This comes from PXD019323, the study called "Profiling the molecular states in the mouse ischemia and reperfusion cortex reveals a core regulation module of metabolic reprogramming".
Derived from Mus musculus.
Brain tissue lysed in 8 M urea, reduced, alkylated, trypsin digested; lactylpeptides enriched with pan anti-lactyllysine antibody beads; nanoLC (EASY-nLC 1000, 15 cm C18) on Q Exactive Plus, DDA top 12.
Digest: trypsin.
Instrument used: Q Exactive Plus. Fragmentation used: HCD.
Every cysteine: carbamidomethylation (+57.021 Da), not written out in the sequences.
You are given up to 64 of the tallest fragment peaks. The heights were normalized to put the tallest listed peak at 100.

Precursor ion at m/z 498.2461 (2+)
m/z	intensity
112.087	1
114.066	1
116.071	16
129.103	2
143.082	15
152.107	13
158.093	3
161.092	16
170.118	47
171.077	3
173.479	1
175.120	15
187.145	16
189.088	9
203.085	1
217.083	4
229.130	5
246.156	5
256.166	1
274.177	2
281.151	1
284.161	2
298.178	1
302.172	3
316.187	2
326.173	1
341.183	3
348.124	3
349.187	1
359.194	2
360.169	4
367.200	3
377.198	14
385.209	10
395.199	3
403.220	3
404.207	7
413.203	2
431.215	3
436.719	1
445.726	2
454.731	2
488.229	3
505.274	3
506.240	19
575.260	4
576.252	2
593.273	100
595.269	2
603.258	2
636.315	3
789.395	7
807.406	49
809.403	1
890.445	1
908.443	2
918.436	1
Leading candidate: STK(+86.04)SEMAR (fairly high)
Mods: hydroxyisobutyrylation on K3 | Elemental formula: C39H70N12O16S | Share of listed intensity explained: 69% | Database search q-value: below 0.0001 | Source protein: Neurofilament light polypeptide (Nefl, P08551) | Residues: 361-368 | Observed mass: 994.478 Da
Ion assignments:
ion	m/z
y(5)	593.273
y(6)	807.406
y(4)	506.240
a(2)	161.092
y(1)	175.120
y(3)	377.198
b(3)-H2O	385.209
b(2)	189.088
y(6)^2	404.207
y(6)-H2O	789.395
y(2)	246.156
y(2)-NH3	229.130
y(3)-NH3	360.169
y(5)-H2O	575.260
int SE	217.083
y(6)-H2O^2	395.199
int K(+86.04)SE	431.215
b(3)	403.220
int K(+86.04)S	302.172
int SEM	348.124
y(1)-NH3	158.093
y(4)-H2O	488.229
b(2)-H2O	171.077
y(5)-NH3	576.252
int K(+86.04)SE-H2O	413.203
int TK(+86.04)	316.187
y(7)-H2O^2	445.726
int K(+86.04)S-CO	274.177
int K(+86.04)S-H2O	284.161
y(7)^2	454.731
int TK(+86.04)-H2O	298.178
Imm-R-NH3	112.087
int MA	203.085
y(7)-H2O	890.445